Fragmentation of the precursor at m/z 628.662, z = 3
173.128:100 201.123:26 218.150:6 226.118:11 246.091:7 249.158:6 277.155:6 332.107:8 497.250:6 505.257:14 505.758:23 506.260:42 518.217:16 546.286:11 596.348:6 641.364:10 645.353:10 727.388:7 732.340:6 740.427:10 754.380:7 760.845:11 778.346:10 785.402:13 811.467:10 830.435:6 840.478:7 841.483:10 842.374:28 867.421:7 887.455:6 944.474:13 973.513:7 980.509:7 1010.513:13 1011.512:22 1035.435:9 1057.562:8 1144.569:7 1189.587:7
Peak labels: y4 (546.286); y5 +V (645.353); y7 +GQ (830.435); y8 +G (887.455); y9 +G (944.474); y11 +AE (1144.569); b5 (641.364); b6 +V (740.427); b7 +A (811.467); b9-NH3 (980.509)
Ranking:
1. LRELEVAEGGGQVELER (near certain)
Monoisotopic mass: 1882.9749 Da; Intensity explained: 17%; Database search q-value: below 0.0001; From protein: Hsp90 co-chaperone Cdc37 (Cdc37, A0A9J7GWX8); Residues: 68-84; Protein's organism: Cricetulus griseus

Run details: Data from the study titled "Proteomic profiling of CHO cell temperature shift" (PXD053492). Sample species: Cricetulus griseus. The sample: strain: CHO-K1 (monoclonal antibody producing); material: cells; medium: SFM-II; treatment: temperature shift to 31 °C. Protease for the digest: trypsin. MS/MS on Orbitrap Eclipse, fragmentation by HCD.